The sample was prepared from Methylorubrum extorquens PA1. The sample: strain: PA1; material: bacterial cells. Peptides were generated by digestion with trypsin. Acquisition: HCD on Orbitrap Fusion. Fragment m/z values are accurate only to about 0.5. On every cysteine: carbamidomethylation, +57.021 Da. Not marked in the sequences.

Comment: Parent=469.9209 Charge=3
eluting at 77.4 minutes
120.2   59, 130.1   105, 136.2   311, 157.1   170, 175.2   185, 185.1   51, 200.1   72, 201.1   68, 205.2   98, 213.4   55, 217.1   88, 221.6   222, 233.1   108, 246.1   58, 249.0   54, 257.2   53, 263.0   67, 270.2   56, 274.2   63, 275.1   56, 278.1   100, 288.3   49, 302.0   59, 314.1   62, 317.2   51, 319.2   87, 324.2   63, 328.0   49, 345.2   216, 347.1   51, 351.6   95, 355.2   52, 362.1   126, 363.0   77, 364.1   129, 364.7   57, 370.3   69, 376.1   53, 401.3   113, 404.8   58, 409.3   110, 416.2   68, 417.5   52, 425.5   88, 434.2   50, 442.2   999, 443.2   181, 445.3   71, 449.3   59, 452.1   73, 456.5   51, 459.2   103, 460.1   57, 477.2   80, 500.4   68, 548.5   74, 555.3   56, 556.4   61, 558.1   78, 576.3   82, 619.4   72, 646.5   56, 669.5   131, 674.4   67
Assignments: 175.2 y1; 274.2 y2; 345.2 y3; 442.2 y4; 221.6 y4++; 555.3 y5; 669.5 y6; 233.1 b2; 364.1 b3; 477.2 b4; 576.3 b5; 157.1 y1-H2O; 257.2 y2-NH3; 459.2 b4-H2O; 136.2 imm Y; 443.2 y4 isotope
Peptide call: TMMLVYNLPAVR - 0.99
Molecular formula: C63H106N16O16S2 | Precursor mass error: -0.4 ppm | Backbone bonds with an ion: 10 of 11 | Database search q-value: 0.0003 | Observed mass: 1406.741 Da